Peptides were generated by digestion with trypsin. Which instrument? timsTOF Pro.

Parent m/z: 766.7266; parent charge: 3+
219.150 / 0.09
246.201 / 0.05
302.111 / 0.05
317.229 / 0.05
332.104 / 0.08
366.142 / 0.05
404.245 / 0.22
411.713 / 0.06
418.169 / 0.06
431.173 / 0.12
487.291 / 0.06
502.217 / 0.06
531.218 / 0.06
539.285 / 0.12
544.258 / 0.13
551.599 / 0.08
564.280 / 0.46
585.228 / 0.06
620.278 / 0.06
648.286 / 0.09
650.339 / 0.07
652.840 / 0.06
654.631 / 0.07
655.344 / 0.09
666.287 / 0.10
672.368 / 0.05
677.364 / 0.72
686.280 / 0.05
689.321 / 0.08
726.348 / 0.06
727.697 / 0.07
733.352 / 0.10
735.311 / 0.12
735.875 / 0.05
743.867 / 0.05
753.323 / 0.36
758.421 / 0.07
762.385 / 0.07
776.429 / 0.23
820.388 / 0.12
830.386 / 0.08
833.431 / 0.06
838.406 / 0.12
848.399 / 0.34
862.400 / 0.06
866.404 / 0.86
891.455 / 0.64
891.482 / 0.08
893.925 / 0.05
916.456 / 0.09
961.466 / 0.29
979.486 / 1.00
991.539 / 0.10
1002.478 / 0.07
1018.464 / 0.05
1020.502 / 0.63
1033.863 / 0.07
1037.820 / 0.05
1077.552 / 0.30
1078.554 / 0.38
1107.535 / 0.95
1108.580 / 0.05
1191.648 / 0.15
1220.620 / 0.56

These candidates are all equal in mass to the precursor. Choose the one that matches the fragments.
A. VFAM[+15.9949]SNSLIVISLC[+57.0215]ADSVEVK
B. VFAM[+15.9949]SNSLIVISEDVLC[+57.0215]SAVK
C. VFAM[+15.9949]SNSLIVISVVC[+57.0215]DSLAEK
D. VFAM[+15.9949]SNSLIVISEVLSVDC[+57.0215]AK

Pick B, VFAM[+15.9949]SNSLIVISEDVLC[+57.0215]SAVK.

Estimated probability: 99%
Matched peaks: y4 = 404.245, y5 = 564.280, y6 = 677.364, y7 = 776.429, y8 = 891.455, y9 = 1020.502, y10 = 1107.535, y11 = 1220.620, b6 = 666.287, b7 = 753.323, b8 = 866.404, b9 = 979.486, b10 = 1078.554, b11 = 1191.648, y7-18 = 758.421, y9-18 = 1002.478, b6-18 = 648.286, b7-64 = 689.321, b7-18 = 735.311, b8-18 = 848.399, b9-18 = 961.466, a2 = 219.150, a8 = 838.406, internal SEDV = 431.173